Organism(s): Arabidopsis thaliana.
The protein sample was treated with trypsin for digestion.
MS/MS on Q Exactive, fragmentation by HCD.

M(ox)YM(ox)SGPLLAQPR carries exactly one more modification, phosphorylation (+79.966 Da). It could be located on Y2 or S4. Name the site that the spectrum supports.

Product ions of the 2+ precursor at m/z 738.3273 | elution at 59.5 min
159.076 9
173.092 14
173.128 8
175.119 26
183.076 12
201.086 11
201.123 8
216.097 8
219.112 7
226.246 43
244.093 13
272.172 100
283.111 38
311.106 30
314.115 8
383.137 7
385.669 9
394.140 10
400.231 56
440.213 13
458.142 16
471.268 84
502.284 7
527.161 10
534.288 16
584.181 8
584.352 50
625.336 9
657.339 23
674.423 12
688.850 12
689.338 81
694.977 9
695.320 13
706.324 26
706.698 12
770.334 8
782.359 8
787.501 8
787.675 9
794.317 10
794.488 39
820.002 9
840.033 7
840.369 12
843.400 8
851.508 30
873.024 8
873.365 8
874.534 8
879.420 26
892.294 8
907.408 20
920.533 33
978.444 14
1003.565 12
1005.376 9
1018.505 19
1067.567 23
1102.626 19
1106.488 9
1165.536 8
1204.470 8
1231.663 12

Modification at S4 explains b2 at 311.106, b3 at 458.142 and y9 at 1018.505; modification at Y2 does not. The peptide is M(ox)YM(ox)S(ph)GPLLAQPR, with the modification on S4.

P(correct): 99%
Labelled peaks:
175.119 y1
272.172 y2
283.111 a2
311.106 b2
394.140 b3-64
400.231 y3
458.142 b3
471.268 y4
527.161 b4-98
534.288 y10-98^2
584.181 b5-98
584.352 y5
689.338 precursor-98^2
706.324 precursor-64^2
794.317 b7-98
794.488 y7
851.508 y8
892.294 b7
907.408 b8-98
920.533 y9-98
978.444 b9-98
1005.376 b8
1018.505 y9
1067.567 y10-98
1106.488 b10-98
1165.536 y10
1204.470 b10